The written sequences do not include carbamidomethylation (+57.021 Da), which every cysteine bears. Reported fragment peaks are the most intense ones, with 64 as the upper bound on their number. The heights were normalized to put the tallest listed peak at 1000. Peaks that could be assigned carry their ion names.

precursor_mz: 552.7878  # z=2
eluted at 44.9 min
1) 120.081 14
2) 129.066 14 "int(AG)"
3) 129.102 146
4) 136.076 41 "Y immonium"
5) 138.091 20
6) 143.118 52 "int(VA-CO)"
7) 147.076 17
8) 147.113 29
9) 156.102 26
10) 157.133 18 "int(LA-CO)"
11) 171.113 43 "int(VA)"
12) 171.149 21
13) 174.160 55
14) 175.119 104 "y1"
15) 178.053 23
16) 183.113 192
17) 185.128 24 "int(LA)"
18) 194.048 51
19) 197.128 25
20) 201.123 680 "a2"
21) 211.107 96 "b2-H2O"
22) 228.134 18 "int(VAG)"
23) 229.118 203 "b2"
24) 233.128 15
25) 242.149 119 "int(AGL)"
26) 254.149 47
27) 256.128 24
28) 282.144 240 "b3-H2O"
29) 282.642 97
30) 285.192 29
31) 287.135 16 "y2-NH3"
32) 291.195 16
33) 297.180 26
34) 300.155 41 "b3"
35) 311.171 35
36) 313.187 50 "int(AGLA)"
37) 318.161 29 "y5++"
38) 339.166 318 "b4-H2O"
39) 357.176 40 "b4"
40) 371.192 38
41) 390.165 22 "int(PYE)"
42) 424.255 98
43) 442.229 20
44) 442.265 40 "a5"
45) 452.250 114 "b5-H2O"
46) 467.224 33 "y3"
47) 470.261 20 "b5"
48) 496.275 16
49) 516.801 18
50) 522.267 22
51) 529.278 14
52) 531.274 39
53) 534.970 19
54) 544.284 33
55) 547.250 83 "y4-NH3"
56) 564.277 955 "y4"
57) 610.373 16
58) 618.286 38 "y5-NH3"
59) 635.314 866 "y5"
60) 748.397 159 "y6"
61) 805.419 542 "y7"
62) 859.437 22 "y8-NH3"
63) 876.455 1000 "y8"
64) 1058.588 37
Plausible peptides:
- EVAGLAPYER [99%]
Formula: C49H77N13O16; Monoisotopic mass: 1103.5611 Da; Mass error: -0.1 ppm; Matched intensity: 83%; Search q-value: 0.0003; Source protein: Large ribosomal subunit protein eL36 (RPL36, A0A1D8PH21); Position in protein: 45-54; Organism: Candida albicans; Precursor neutral mass: 1103.561 Da

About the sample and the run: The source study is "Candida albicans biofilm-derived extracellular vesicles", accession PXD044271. This sample is of Candida albicans origin. Sample conditions: strain: SC5314; material: biofilm-derived extracellular vesicles; medium: RPMI 1640 with HEPES; time: 48 h biofilm growth. Proteolysis was carried out with trypsin. These spectra were measured on Q Exactive HF.